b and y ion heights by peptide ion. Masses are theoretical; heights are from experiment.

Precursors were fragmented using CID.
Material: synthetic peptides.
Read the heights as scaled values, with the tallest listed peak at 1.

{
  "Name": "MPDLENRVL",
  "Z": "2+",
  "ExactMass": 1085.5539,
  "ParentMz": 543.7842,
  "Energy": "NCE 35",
  "mass_to_charge": [229.1005, 231.1703, 344.1275, 387.2714, 428.7027, 457.2115, 478.2369, 501.3144, 586.2542, 630.3569, 743.4410, 856.3982, 858.4680, 955.5208],
  "y": [0.03, 0.01, 0.07, 0.02, 0.15, 0.05, 1.00, 0.13, 0.04, 0.19, 0.09, 0.03, 0.15, 0.16],
  "annotation": ["b2", "y2", "b3", "y3", "b7 2+", "b4", "b8 2+", "y4", "b5", "y5", "y6", "b7", "y7", "y8"]
}

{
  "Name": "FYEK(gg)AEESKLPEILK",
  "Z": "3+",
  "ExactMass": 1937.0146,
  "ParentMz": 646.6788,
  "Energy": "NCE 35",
  "mass_to_charge": [260.1969, 300.1918, 311.1390, 341.6634, 356.7338, 373.2809, 377.1819, 420.7813, 440.1816, 441.7032, 464.2973, 502.3235, 506.2245, 528.8186, 549.7405, 593.3399, 599.3763, 613.7880, 628.8585, 670.3301, 682.3195, 712.4603, 718.8564, 749.9274, 753.3566, 783.3777, 814.4487, 839.9198, 840.5553, 882.3992, 896.4618, 927.5873, 1011.4418, 1056.6299, 1098.4739, 1185.6725, 1226.5688, 1256.7096],
  "y": [0.04, 0.02, 0.15, 0.02, 0.03, 0.08, 0.01, 0.03, 0.07, 0.02, 0.17, 0.06, 0.02, 0.05, 0.03, 0.07, 0.44, 0.07, 0.31, 0.09, 0.07, 0.27, 0.03, 0.59, 0.07, 0.10, 1.00, 0.13, 0.06, 0.09, 0.46, 0.09, 0.09, 0.02, 0.05, 0.01, 0.01, 0.01],
  "annotation": ["y2", "y5 2+", "b2", "b4 2+", "y6 2+", "y3", "b5 2+", "y7 2+", "b3", "b6 2+", "y8 2+", "y4", "b7 2+", "y9 2+", "b8 2+", "y10 2+", "y5", "b9 2+", "y11 2+", "b10 2+", "b4", "y6", "b11 2+", "y12 2+", "b5", "b12 2+", "y13 2+", "b13 2+", "y7", "b6", "b14 2+", "y8", "b7", "y9", "b8", "y10", "b9", "y11"]
}

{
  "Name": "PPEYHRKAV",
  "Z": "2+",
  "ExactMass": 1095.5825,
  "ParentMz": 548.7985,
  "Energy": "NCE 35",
  "mass_to_charge": [195.1128, 305.6928, 317.2183, 324.1554, 387.2245, 451.7458, 454.7405, 473.3195, 487.2187, 490.2591, 500.2722, 610.3784, 624.2776, 773.4417, 780.3787, 902.4843, 999.5370],
  "y": [0.02, 0.02, 0.02, 0.04, 0.04, 0.04, 0.10, 0.04, 0.03, 0.13, 1.00, 0.08, 0.02, 0.12, 0.03, 0.06, 0.08],
  "annotation": ["b2", "y5 2+", "y3", "b3", "y6 2+", "y7 2+", "b7 2+", "y4", "b4", "b8 2+", "y8 2+", "y5", "b5", "y6", "b6", "y7", "y8"]
}

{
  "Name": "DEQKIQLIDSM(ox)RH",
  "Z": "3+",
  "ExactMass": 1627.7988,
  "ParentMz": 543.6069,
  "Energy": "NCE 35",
  "mass_to_charge": [156.0768, 230.1103, 245.0768, 273.6263, 307.6609, 312.1779, 331.1398, 371.6901, 373.1354, 387.6818, 428.2322, 444.2238, 459.2133, 484.7742, 501.2303, 508.2531, 546.2453, 564.7952, 585.8037, 614.3144, 628.8427, 659.3214, 661.2722, 692.8719, 737.3719, 742.3730, 757.3932, 774.3563, 855.4570, 887.4404, 968.5411, 1083.5681],
  "y": [0.06, 0.02, 0.12, 0.20, 0.02, 0.07, 0.11, 0.10, 0.09, 0.15, 0.14, 0.13, 0.07, 0.12, 0.12, 0.16, 0.01, 0.27, 0.03, 0.09, 0.40, 0.04, 1.00, 0.56, 0.43, 0.26, 0.05, 0.19, 0.46, 0.12, 0.05, 0.06],
  "annotation": ["y1", "y3 2+", "b2", "y4 2+", "b5 2+", "y2", "y5 2+", "b6 2+", "b3", "y6 2+", "b7 2+", "y7 2+", "y3", "b8 2+", "b4", "y8 2+", "y4", "y9 2+", "b10 2+", "b5", "y10 2+", "b11 2+", "y5", "y11 2+", "b12 2+", "b6", "y12 2+", "y6", "b7", "y7", "b8", "b9"]
}

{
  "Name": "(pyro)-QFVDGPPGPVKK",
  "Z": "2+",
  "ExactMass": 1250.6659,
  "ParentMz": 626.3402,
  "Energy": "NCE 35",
  "mass_to_charge": [259.1077, 275.2078, 313.2052, 358.1761, 361.7316, 390.2423, 447.7558, 471.3289, 473.2031, 497.2900, 528.3504, 530.2245, 722.4559, 779.4774, 781.3515, 894.5043, 977.4727, 1105.5676],
  "y": [0.01, 0.06, 0.02, 0.11, 0.04, 1.00, 0.19, 0.07, 0.09, 0.11, 0.11, 0.06, 0.28, 0.71, 0.04, 0.14, 0.02, 0.01],
  "annotation": ["b2", "y2", "y6 2+", "b3", "y7 2+", "y8 2+", "y9 2+", "y4", "b4", "y10 2+", "y5", "b5", "y7", "y8", "b8", "y9", "b10", "b11"]
}

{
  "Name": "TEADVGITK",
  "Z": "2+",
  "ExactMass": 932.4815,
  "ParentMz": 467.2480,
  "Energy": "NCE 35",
  "mass_to_charge": [231.0975, 248.1605, 302.1347, 361.2445, 417.1616, 418.2660, 516.2300, 517.3344, 632.3614, 686.3356, 703.3985, 832.4411],
  "y": [0.41, 0.05, 0.05, 0.01, 0.04, 0.08, 0.02, 0.08, 0.12, 0.03, 1.00, 0.02],
  "annotation": ["b2", "y2", "b3", "y3", "b4", "y4", "b5", "y5", "y6", "b7", "y7", "y8"]
}